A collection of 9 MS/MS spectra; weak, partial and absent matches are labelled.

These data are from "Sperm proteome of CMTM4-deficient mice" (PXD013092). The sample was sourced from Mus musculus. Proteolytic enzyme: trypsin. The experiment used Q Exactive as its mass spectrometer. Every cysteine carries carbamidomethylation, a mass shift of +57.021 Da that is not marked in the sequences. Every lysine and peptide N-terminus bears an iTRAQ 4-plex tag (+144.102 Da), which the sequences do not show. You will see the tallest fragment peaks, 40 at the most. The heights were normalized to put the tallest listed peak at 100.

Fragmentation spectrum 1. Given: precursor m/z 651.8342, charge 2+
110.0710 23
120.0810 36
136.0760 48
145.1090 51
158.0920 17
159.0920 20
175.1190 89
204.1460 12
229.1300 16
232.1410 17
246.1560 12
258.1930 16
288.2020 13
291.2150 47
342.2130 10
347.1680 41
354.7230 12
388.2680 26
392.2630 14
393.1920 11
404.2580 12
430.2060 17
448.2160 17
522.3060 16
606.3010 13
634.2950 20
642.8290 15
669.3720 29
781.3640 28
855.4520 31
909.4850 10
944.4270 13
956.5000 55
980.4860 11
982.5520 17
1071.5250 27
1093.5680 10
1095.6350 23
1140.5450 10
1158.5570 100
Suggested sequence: SDTWFYLAR
Confidence: 99%
Next best: none in contention
Fragment assignments:
- y1, 175.1190
- y2, 246.1560
- y4, 522.3060
- y5, 669.3720
- y6, 855.4520
- y7, 956.5000
- y8, 1071.5250
- b1, 232.1410
- b2, 347.1680
- b3, 448.2160
- b4, 634.2950
- b5, 781.3640
- b6, 944.4270
- y1-NH3, 158.0920
- y2-NH3, 229.1300
- y3-NH3, 342.2130
- b3-H2O, 430.2060
- a1, 204.1460
- a4, 606.3010
- precursor-H2O++, 642.8290
- imm(F), 120.0810
- imm(Y), 136.0760
- imm(W), 159.0920
- intact tag, 145.1090

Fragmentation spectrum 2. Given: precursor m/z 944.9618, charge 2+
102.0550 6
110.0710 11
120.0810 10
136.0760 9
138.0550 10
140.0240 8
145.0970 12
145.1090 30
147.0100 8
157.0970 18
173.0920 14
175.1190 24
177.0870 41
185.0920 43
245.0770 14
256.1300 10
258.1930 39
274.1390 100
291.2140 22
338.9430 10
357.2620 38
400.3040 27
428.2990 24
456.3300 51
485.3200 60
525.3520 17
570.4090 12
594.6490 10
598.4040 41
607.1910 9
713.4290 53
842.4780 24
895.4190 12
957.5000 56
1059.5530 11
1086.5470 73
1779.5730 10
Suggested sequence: LGLGIDEDEVTAEEPSA
Confidence: 99%
Next best: none in contention
Fragment assignments:
- y2, 177.0870
- y3, 274.1390
- b1, 258.1930
- b3, 428.2990
- b4, 485.3200
- b5, 598.4040
- b6, 713.4290
- b7, 842.4780
- b8, 957.5000
- b9, 1086.5470
- y3-H2O, 256.1300
- a3, 400.3040
- a5, 570.4090
- TA-CO internal, 145.0970
- PS-CO internal, 157.0970
- TA internal, 173.0920
- PS internal, 185.0920
- DE internal, 245.0770
- imm(E), 102.0550
- intact tag, 145.1090

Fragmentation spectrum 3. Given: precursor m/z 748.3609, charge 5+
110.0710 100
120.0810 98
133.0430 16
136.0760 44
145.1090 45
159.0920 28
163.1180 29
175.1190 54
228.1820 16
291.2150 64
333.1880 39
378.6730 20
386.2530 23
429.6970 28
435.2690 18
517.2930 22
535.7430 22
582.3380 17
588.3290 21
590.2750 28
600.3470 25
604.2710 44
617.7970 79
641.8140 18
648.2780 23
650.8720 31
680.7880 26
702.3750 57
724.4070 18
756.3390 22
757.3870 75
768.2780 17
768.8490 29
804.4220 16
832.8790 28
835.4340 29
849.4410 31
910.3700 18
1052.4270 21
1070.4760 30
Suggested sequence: EGSSHNWQHITDQIGM[Oxidation]FCFTGLKPEQVER via the M+2 peak
Confidence: 85%
Next best: EGSSHNWQHITDQ[Deamidated]IGM[Oxidation]FCFTGLKPEQVER via the M+1 peak 5%
The 1 Da shift has two readings: isotope or deamidation.
Fragment assignments (top candidate):
- y1, 175.1190
- y6, 757.3870
- y9++, 600.3470
- y10++, 650.8720
- y11++, 724.4070
- y12++, 804.4220
- b6, 756.3390
- b6++, 378.6730
- b8, 1070.4760
- b8++, 535.7430
- b9++, 604.2710
- b12++, 768.8490
- b13++, 832.8790
- imm(H), 110.0710
- imm(F), 120.0810
- imm(C(cam)), 133.0430
- imm(W), 159.0920
- intact tag, 145.1090

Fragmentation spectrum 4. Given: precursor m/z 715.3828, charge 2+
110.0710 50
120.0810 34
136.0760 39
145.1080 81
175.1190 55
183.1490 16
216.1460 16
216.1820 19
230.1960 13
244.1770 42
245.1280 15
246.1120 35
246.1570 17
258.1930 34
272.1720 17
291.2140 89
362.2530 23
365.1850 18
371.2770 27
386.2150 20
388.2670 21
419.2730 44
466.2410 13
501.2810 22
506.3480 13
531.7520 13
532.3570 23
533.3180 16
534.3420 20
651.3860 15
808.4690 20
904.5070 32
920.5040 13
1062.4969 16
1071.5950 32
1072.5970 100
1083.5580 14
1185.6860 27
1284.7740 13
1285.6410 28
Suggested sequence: TTYAMTVPFVR
Confidence: 70%
Next best: other 30%
Fragment assignments:
- y1, 175.1190
- y8, 920.5040
- y9, 1083.5580
- b1, 246.1570
- y4-NH3, 501.2810
- imm(F), 120.0810
- imm(Y), 136.0760
- intact tag, 145.1080

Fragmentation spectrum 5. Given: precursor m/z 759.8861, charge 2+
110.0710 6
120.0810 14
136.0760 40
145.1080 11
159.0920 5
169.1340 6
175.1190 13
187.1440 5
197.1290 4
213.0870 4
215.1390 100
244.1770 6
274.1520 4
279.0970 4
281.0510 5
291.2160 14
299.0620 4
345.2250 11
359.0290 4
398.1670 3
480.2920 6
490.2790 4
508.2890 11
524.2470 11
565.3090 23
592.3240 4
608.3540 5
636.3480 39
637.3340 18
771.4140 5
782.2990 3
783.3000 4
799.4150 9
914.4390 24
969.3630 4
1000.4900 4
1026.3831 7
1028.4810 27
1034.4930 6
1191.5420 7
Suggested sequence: VTYGAYDNYIPV
Confidence: 99%
Next best: none in contention
Fragment assignments:
- y2, 215.1390
- b1, 244.1770
- b2, 345.2250
- b3, 508.2890
- b4, 565.3090
- b5, 636.3480
- b6, 799.4150
- b7, 914.4390
- b8, 1028.4810
- b9, 1191.5420
- y2-H2O, 197.1290
- b3-H2O, 490.2790
- a3, 480.2920
- a5, 608.3540
- a6, 771.4140
- a8, 1000.4900
- YD internal, 279.0970
- imm(Y), 136.0760
- intact tag, 145.1080

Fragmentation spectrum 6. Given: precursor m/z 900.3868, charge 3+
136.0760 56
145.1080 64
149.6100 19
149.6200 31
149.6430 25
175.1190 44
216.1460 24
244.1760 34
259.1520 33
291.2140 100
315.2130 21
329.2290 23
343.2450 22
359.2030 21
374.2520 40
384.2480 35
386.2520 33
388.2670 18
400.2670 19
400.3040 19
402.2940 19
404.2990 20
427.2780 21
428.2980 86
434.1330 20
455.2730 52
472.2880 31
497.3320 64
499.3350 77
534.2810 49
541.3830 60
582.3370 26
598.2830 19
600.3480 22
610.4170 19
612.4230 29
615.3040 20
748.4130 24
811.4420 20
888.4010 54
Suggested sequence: NPVCGTDMNTYSNECTLCM[Oxidation]K
Confidence: 75%
Next best: other 25%
Fragment assignments:
- y1, 291.2140
- y3, 598.2830
- b1, 259.1520
- b3, 455.2730
- b4, 615.3040
- b7, 888.4010
- y2-CH4SO, 374.2520
- y3-CH4SO, 534.2810
- y5-CH4SO, 748.4130
- a3, 427.2780
- CGTD internal, 434.1330
- imm(Y), 136.0760
- intact tag, 145.1080

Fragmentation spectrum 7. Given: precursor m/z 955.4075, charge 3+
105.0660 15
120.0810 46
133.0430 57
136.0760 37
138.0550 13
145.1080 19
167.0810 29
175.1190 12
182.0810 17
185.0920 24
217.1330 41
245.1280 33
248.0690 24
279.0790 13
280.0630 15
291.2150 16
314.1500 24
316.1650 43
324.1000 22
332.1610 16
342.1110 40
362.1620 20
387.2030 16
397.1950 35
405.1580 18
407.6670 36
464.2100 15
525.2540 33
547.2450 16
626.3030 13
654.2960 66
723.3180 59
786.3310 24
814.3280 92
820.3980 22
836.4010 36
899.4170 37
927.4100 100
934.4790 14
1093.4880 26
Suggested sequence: HDQECLPSFVTTENCPFAASSCY
Confidence: 90%
Next best: none in contention
Fragment assignments:
- y1, 182.0810
- y2, 342.1110
- b2, 397.1950
- b3, 525.2540
- b4, 654.2960
- b5, 814.3280
- b5++, 407.6670
- b6, 927.4100
- b6++, 464.2100
- y2-H2O, 324.1000
- b8-H2O, 1093.4880
- b8-H2O++, 547.2450
- a4, 626.3030
- a5, 786.3310
- a6, 899.4170
- PS-H2O internal, 167.0810
- PS internal, 185.0920
- PF-CO internal, 217.1330
- PF internal, 245.1280
- SC internal, 248.0690
- PSF-H2O internal, 314.1500
- PFA internal, 316.1650
- PSF internal, 332.1610
- PFAA internal, 387.2030
- CPF internal, 405.1580
- imm(F), 120.0810
- imm(C(cam)), 133.0430
- imm(Y), 136.0760
- intact tag, 145.1080

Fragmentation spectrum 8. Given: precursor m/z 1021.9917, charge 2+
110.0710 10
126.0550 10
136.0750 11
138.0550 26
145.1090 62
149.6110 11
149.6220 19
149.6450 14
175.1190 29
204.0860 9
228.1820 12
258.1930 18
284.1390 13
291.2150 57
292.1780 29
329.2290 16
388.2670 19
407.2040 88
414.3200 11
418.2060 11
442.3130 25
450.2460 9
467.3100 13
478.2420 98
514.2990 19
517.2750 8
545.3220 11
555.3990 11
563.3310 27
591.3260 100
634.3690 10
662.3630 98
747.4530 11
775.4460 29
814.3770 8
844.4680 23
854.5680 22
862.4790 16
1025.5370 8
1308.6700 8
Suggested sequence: YTFEEIQQETDIPER via the M+1 peak
Confidence: 40%
Next best: other 60%
Fragment assignments:
- y1, 175.1190
- y4, 514.2990
- b5, 814.3770
- imm(Y), 136.0750
- intact tag, 145.1090

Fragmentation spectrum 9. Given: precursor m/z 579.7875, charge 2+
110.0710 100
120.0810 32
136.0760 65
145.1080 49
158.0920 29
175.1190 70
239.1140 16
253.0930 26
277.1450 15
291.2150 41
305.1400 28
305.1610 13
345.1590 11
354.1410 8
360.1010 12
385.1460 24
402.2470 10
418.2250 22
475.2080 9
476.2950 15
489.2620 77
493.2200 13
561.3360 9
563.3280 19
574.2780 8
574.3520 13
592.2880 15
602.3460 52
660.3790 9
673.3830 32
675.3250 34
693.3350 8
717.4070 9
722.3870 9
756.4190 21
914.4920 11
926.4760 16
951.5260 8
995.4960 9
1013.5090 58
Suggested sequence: CLALATHDN
Confidence: 99%
Next best: none in contention
Fragment assignments:
- y3, 385.1460
- b1, 305.1400
- b2, 418.2250
- b3, 489.2620
- b4, 602.3460
- b5, 673.3830
- b6-H2O, 756.4190
- a1, 277.1450
- a4, 574.3520
- THD internal, 354.1410
- imm(H), 110.0710
- intact tag, 145.1080